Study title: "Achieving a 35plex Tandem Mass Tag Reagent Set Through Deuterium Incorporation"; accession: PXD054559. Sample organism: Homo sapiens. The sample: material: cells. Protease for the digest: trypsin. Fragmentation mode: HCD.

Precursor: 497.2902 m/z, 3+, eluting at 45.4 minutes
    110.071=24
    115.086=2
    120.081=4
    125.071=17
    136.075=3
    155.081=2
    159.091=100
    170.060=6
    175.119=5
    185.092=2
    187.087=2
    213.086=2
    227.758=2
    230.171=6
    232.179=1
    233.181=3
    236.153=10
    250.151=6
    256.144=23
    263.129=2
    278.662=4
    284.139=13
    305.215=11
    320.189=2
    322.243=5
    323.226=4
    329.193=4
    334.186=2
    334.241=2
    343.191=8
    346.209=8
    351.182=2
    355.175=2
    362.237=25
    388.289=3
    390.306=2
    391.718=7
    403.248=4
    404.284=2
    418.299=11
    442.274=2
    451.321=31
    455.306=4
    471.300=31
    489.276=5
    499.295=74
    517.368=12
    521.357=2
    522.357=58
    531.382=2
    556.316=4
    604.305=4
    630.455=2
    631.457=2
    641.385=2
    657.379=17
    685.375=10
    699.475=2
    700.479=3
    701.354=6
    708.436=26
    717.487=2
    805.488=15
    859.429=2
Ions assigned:
451.32 → y1 +K(+304.21)
522.36 → y2 +A
708.44 → y3 +W
805.49 → y4 +P
403.25 → y4^2
362.24 → b1 +(+304.21)-G
499.30 → b2 +H
250.15 → b2^2
685.38 → b3 +W
343.19 → b3^2
391.72 → b4^2 +P
346.21 → y3-NH3^2
334.19 → b3-H2O^2
334.24 → a1
471.30 → a2
657.38 → a3
256.14 → int. WP-CO
284.14 → int. WP
355.18 → int. PWA
110.07 → immonium H
159.09 → immonium W
305.22 → whole tag
Putative peptide: (+304.21)-GHWPWAK(+304.21)
ID confidence: 0.99
Modified residues: a TMTpro tag on the N-terminus and a TMTpro tag on K7; Chemical formula: C60[13C]14H106N14[15N]4O14; Mass error: +0.0 ppm; Intensity explained: 75%; Source protein: Ubiquitin carboxyl-terminal hydrolase 54 (USP54, Q70EL1); Location: 1179-1185; Neutral mass: 1488.849 Da; Order not shown by the fragments: none